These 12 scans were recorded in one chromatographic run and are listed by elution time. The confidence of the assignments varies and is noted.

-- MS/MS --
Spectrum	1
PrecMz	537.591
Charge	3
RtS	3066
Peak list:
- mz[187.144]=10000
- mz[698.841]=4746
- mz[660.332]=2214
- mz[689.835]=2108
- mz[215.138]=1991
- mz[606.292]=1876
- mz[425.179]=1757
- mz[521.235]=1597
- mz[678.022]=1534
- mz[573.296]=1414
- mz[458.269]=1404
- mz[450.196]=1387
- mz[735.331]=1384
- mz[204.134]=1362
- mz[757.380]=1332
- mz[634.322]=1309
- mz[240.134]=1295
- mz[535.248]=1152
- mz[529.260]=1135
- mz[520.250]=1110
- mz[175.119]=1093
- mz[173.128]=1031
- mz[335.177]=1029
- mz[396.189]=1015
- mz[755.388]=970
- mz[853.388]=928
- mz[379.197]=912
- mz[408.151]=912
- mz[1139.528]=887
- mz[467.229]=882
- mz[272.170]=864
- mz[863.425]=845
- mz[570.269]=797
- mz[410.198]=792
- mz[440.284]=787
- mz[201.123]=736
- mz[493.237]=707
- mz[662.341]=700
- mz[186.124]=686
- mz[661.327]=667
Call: IC(+57.02)AHLEEPSDSVPR with an M+1 precursor (prob. 99%)
Modifications: carbamidomethylation on C2
Order not fixed by the main ion series: I1-E7
Peaks accounted for:
660.332	y6
573.296	y5
458.269	y4
757.380	y7
175.119	y1
853.388	b7
379.197	y7^2+
272.170	y2
186.124	y3^2+

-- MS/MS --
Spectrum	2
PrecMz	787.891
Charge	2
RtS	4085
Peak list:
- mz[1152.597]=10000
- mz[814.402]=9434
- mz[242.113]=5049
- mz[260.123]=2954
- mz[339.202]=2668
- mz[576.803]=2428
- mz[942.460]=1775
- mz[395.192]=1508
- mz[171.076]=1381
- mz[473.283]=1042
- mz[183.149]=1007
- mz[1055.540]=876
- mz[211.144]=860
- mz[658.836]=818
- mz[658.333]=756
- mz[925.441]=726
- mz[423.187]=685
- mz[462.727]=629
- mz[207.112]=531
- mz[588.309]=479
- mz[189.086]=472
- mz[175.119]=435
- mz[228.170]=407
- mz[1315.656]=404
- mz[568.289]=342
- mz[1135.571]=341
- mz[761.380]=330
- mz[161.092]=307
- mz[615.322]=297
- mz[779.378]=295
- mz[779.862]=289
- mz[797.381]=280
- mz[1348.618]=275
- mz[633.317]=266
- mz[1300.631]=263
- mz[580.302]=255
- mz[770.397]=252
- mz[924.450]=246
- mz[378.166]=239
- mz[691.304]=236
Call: TSAYPLQPEDANLR (prob. 99%)
Modifications: none
Order not fixed by the main ion series: T1-S2, P8-E9, A11-L13
Peaks accounted for:
1152.597	y10
814.402	y7
242.113	b3-18
260.123	b3
339.202	int(PLQ)
576.803	y10^2+
942.460	y8
395.192	a4
171.076	b2-18
473.283	y4
183.149	int(PL-28)
1055.540	y9
211.144	int(PL)
658.836	y11^2+ M+1
658.333	y11^2+
925.441	y8-17
423.187	b4
462.727	y8-18^2+
588.309	y5
189.086	b2
175.119	y1
1315.656	y11
568.289	y10-17^2+
1135.571	y10-17
761.380	b7
161.092	a2
779.378	precursor-17^2+
797.381	y7-17
633.317	b6
924.450	y8-18

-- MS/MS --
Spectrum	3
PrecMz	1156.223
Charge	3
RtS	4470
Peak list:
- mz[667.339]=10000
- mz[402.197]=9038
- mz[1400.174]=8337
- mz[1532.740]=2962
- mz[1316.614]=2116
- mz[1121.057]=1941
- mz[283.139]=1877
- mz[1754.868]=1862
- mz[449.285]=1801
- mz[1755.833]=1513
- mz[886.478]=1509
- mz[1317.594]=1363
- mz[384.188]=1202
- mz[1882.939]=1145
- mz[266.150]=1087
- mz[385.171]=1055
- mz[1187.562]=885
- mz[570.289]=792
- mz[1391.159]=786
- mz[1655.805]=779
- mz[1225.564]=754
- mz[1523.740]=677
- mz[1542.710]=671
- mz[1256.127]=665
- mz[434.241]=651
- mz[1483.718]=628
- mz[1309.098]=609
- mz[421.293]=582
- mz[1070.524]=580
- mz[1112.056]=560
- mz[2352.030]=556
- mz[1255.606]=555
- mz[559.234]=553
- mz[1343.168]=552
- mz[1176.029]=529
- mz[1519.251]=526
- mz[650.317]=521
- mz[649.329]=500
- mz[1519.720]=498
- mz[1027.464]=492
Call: VLVHPPQDGEDEPELVQKETPTASSDPPAPANT with an M+1 precursor (prob. 90%)
Modifications: none
Species: Cricetulus griseus
Order not fixed by the main ion series: V1-H4, P5-D8, G9-D11, P13-E14, K18-E19, P21-T22, S24-D26, P28-A29, P30-T33
Peaks accounted for:
667.339	y7
402.197	y4
1400.174	b26^2+
1532.740	b29^2+
1316.614	b12
1121.057	b20^2+
283.139	int(PAN)
1754.868	b16
449.285	b4
886.478	b8
384.188	y4-18
1882.939	b17
266.150	int(PPA)
385.171	y4-17
1187.562	b11
570.289	y6
1391.159	b26-18^2+
1655.805	b15
1225.564	y13
1523.740	b29-18^2+
1542.710	b14
434.241	int(PPAPA)
421.293	a4
1070.524	b19^2+
1112.056	b20-18^2+
1255.606	b23^2+
559.234	int(PTASSD)
650.317	y7-17
649.329	y7-18
1027.464	y11

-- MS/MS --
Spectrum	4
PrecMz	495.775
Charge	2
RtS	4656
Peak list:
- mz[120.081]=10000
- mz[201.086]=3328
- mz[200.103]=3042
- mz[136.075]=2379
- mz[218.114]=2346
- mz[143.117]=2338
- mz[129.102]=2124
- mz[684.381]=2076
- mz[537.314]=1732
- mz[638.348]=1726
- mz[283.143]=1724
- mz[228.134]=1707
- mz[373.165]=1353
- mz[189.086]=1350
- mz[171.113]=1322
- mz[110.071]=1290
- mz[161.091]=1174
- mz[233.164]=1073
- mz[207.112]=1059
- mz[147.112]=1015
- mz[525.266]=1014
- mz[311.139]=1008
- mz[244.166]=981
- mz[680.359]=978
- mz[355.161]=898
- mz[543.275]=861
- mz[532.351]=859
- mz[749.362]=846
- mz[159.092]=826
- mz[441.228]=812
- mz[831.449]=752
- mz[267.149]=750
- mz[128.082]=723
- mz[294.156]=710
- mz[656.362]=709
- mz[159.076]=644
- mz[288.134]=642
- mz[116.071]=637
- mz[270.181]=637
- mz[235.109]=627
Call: STTTIGLVQA (prob. 60%); alternatively another sequence or form (prob. 40%)
Peaks accounted for:
201.086	y2-17
200.103	y2-18
218.114	y2
684.381	y7-17
373.165	b4-18
189.086	b2
161.091	a2
543.275	b6-18
656.362	b7-18
270.181	int(GLV)

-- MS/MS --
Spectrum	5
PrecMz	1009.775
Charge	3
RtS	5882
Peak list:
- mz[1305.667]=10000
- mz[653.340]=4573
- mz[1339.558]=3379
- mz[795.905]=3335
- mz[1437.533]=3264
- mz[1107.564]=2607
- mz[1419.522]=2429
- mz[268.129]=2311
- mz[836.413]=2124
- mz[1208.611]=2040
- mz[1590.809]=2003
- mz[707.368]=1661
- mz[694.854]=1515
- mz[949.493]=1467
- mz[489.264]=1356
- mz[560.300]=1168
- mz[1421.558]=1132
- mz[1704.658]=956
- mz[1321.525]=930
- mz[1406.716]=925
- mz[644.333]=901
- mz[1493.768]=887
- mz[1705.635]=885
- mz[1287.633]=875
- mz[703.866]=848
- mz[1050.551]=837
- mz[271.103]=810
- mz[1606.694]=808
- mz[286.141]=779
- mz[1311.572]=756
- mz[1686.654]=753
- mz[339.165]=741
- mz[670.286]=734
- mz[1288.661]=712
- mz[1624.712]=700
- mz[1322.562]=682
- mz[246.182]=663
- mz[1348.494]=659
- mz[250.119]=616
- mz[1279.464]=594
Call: SNS(+79.97)FSDEREFSAPSTPTGTLEFAGGEVK (prob. 35%); alternatively SNSFS(+79.97)DEREFSAPSTPTGTLEFAGGEVK (prob. 30%); alternatively S(+79.97)NSFSDEREFSAPSTPTGTLEFAGGEVK (prob. 30%)
Peaks accounted for (top candidate):
1305.667	y13
653.340	y13^2+
1339.558	b12-98
795.905	y16^2+
1437.533	b12
1107.564	y11
1419.522	b12-18
268.129	int(PST-18)
836.413	y8
1208.611	y12
1590.809	y16
707.368	y7
694.854	y14-18^2+
949.493	y9
489.264	y5
560.300	y6
1704.658	b15-18
1406.716	y14
644.333	y13-18^2+
1493.768	y15
1705.635	b15-17
1287.633	y13-18
703.866	y14^2+
1050.551	y10
271.103	b3-98
286.141	int(PST)
670.286	b12-98^2+
1288.661	y13-17
1624.712	b15-98
246.182	y2
1348.494	b11-18
1279.464	b10

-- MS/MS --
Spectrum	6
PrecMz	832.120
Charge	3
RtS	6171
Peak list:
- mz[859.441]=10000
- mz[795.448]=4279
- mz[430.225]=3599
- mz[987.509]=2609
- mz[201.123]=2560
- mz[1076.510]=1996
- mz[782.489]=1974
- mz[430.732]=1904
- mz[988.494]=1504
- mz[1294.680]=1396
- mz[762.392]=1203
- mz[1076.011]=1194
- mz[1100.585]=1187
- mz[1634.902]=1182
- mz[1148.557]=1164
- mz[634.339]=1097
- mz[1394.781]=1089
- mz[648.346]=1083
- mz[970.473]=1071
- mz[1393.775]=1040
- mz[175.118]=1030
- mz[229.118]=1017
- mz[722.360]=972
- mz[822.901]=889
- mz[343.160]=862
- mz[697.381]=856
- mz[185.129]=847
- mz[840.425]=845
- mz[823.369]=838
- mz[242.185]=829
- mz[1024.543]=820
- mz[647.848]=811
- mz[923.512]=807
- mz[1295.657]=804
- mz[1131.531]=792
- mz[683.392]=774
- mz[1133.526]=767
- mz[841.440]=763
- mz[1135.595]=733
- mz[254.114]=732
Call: LKPEALGDISVGNVLQPGAGAIM(+15.99)AR with an M+1 precursor (prob. 90%)
Modifications: oxidation on M23
Order not fixed by the main ion series: L1-K2, P3-N13, G18-A19, G20-A24
Peaks accounted for:
859.441	y9
795.448	y9-64
430.225	y9^2+
987.509	y10
201.123	int(IS)
1294.680	b13
762.392	y8
1100.585	y11
1634.902	b16
634.339	y6
1394.781	b14 M+1
648.346	b13^2+ M+1
970.473	y10-17
1393.775	b14
175.118	y1
229.118	int(DI)
697.381	b14^2+
185.129	int(AL)
242.185	b2
647.848	b13^2+

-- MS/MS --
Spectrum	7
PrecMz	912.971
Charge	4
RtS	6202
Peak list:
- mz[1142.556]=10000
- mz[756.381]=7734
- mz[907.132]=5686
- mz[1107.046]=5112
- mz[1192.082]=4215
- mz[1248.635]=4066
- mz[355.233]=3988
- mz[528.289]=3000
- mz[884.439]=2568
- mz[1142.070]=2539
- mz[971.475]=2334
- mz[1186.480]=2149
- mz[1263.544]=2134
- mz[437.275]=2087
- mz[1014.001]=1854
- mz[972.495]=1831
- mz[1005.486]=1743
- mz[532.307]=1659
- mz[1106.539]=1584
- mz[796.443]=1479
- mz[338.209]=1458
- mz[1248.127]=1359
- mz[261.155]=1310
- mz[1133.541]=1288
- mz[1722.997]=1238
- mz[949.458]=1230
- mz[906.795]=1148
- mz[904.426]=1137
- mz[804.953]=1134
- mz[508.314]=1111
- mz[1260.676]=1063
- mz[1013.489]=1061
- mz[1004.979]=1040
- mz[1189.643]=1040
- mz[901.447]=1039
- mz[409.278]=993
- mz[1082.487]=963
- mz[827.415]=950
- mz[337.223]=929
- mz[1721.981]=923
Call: VKIPEPPVQASVYTVIPDSQTQEGLSGAPMPGAAGR with an M+1 precursor (prob. 60%); alternatively another sequence or form (prob. 40%)
Peaks accounted for:
756.381	y8
528.289	y6
884.439	y10
971.475	y11
796.443	b15-17^2+
1722.997	b16 M+1
804.953	b15^2+
1189.643	b22^2+
827.415	y9
1721.981	b16

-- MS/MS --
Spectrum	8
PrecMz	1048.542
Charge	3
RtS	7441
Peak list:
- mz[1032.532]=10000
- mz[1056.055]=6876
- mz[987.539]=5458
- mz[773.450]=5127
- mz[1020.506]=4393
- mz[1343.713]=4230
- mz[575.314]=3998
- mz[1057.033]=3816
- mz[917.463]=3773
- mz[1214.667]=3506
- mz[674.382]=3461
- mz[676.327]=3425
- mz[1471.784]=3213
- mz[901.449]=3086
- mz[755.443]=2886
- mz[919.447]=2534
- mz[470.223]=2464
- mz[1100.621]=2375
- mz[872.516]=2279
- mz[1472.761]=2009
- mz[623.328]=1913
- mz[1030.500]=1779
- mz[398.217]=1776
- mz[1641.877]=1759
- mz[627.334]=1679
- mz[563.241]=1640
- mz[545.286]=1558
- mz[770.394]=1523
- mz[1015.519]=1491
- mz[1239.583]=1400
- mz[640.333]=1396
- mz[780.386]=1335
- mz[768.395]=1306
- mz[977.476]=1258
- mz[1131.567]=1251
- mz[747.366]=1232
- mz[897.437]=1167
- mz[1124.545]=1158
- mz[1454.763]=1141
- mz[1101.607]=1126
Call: YNKPSETVIPGTVDGLQENLDVVVSLAER with an M+1 precursor (prob. 90%)
Modifications: none
Order not fixed by the main ion series: Y1-V8, P10-D14, G15-L16, S25-R29
Peaks accounted for:
1032.532	b9
1056.055	y20^2+
987.539	y9
773.450	y7
1343.713	y12
575.314	y5
1214.667	y11
674.382	y6
1471.784	y13
901.449	b8-18
755.443	y7-18
919.447	b8
470.223	int(PGTVD)
1100.621	y10
872.516	y8
1641.877	y15
627.334	int(PSETVI)
1015.519	b9-17
1454.763	y13-17

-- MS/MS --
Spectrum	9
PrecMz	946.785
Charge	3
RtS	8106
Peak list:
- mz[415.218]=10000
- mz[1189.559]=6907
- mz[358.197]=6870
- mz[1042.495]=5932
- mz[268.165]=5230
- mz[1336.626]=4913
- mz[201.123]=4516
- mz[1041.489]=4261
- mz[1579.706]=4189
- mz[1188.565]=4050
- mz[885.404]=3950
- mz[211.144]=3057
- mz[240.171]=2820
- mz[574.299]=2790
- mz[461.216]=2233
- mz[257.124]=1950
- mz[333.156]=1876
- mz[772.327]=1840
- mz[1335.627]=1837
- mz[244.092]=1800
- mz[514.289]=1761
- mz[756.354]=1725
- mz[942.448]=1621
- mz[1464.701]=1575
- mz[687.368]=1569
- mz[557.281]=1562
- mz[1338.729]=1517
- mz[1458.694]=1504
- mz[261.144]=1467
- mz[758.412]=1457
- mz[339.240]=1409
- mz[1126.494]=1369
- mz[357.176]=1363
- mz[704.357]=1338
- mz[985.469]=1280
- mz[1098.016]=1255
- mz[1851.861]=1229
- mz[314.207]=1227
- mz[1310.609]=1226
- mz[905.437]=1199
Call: GFQQILAGDYDHLPEQAFYMVGPIE (prob. 90%)
Modifications: none
Order not fixed by the main ion series: G1-Q3, L6-A7, G8-L13, P14-A17, F18-M20, I24-E25
Peaks accounted for:
415.218	y4
1189.559	y21^2+
358.197	y3
268.165	int(GPI)
574.299	b5
461.216	b4
333.156	b3
244.092	int(AGD)
514.289	y5
942.448	b17^2+
1458.694	b13
261.144	y2
758.412	b7
357.176	int(LAGD)

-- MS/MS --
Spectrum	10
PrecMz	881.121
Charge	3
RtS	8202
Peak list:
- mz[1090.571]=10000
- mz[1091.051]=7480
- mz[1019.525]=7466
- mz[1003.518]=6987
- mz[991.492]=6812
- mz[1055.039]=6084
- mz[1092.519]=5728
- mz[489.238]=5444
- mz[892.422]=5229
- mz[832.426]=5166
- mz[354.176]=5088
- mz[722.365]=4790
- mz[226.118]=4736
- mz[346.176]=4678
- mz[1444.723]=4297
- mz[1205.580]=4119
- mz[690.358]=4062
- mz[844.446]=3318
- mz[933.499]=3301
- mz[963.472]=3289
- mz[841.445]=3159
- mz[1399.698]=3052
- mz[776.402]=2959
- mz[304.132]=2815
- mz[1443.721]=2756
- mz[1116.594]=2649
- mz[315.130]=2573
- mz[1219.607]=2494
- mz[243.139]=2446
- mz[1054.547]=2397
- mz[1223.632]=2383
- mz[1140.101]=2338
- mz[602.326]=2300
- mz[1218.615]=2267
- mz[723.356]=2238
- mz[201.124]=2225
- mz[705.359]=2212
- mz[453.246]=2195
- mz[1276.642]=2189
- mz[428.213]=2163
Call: LSYVAAGDLAPINAFIGGLAAQEVMK, carrying a sodium ion in place of a proton (+21.982 Da) at an undetermined site (prob. 40%); alternatively EALAQC(+57.02)VLAEIPQQVVGYFNTYK (prob. 10%); alternatively another sequence or form (prob. 50%)
Peaks accounted for (top candidate):
1003.518	y10
489.238	y4-17
346.176	b3-18
776.402	y7
1116.594	y11
1054.547	y21^2+
201.124	b2
705.359	y6

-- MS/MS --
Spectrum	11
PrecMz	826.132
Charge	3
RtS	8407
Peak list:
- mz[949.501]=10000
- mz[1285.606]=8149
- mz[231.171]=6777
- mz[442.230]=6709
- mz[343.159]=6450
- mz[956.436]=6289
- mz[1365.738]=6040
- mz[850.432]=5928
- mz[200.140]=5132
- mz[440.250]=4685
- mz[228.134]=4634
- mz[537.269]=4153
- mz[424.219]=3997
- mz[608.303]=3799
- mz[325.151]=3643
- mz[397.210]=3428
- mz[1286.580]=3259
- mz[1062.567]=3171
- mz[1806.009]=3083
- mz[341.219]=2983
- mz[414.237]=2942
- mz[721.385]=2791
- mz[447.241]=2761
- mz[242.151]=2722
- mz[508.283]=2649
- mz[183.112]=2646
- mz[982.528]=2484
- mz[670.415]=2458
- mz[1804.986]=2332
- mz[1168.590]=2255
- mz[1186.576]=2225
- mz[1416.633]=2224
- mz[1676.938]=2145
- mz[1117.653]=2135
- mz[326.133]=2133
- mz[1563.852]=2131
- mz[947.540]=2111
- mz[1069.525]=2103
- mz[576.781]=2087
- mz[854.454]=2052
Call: QVDVPTLTGAFGILASHVPTLQVL (prob. 90%)
Modifications: none
Order not fixed by the main ion series: Q1-V2, P5-T8, G9-A10, F11-V18, P19-Q22, V23-L24
Peaks accounted for:
231.171	y2
442.230	b4
343.159	b3
200.140	a2
440.250	int(PTLQ)
228.134	b2
424.219	b4-18
325.151	b3-18
341.219	y3-18
414.237	a4
982.528	b10
670.415	y6
1168.590	b12-18
326.133	b3-17
854.454	b8

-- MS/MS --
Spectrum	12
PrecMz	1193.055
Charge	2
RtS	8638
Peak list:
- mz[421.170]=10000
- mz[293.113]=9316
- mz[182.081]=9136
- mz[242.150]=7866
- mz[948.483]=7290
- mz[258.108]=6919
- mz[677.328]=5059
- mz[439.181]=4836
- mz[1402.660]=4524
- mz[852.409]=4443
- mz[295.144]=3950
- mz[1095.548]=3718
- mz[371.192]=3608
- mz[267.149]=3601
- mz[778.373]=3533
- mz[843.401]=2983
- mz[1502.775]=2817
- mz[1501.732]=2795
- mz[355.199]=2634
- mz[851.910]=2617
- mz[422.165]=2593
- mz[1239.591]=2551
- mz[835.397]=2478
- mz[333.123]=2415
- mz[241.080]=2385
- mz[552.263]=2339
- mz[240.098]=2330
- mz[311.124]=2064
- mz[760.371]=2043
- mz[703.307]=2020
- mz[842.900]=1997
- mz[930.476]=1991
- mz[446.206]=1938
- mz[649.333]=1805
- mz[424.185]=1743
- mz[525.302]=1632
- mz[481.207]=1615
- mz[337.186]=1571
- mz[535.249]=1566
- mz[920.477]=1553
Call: FFEGPVTGIFSGYVNSMLQEY (prob. 99%)
Modifications: none
Species: Cricetulus griseus
Order not fixed by the main ion series: P5-V6, S11-G12, N15-M17
Peaks accounted for:
421.170	y3-18
293.113	y2-18
182.081	y1
242.150	int(LQ)
948.483	b9
258.108	int(QE)
677.328	b6
439.181	y3
1402.660	b13
295.144	b2
1095.548	b10
371.192	int(LQE)
267.149	a2
778.373	b7
1501.732	b14
355.199	int(GPVT)
1239.591	b12
835.397	b8
333.123	int(NSM)
552.263	y4
240.098	int(QE-18)
311.124	y2
760.371	b7-18
930.476	b9-18
446.206	int(NSML)
649.333	a6
424.185	b3
481.207	b4

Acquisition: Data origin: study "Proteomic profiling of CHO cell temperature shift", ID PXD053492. This sample is of Cricetulus griseus origin. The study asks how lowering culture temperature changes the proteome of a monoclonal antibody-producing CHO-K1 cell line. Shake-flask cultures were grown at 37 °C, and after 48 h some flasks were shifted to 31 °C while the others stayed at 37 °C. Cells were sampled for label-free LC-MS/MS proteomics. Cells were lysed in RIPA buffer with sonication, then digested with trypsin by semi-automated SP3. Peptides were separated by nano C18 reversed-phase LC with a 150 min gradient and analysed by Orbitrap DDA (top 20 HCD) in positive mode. Digestion was done with trypsin. Fragment spectra were generated by HCD and measured on Orbitrap Eclipse.